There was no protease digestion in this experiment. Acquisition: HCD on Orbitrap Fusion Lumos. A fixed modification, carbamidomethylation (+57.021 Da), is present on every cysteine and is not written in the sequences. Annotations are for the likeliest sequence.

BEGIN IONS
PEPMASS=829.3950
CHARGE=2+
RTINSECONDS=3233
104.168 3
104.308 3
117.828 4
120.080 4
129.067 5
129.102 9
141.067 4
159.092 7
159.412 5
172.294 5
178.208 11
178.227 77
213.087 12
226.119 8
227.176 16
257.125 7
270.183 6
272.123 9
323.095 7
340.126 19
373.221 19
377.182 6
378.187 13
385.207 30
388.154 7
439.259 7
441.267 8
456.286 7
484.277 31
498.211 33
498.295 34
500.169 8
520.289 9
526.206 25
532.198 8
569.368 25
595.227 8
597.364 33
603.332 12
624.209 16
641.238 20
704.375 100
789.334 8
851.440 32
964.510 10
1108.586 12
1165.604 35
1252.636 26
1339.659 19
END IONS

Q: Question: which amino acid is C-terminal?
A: Threonine, written T.

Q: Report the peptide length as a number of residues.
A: 17 residues long.

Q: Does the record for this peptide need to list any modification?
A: None to report.

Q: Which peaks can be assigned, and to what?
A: y3 +PRT 373.221, y4 +F 520.289, y6 +PS 704.375, y7 +F 851.440, y10 +GSL 1108.586, y11 +G 1165.604, y12 +S 1252.636, y13 +S 1339.659, b7-H2O 532.198, b10-H2O 789.334, immonium F 120.080

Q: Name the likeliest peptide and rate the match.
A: SGSSSSGGSLFPSFPRT
Conf.: 99%

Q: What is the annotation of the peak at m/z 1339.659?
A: The signal at m/z 1339.659 is annotated y13: the last 13 residues (SSGGSLFPSFPRT), charge 1+.

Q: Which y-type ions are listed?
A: y3, y4, y6, y7, y10, y11, y12 and y13.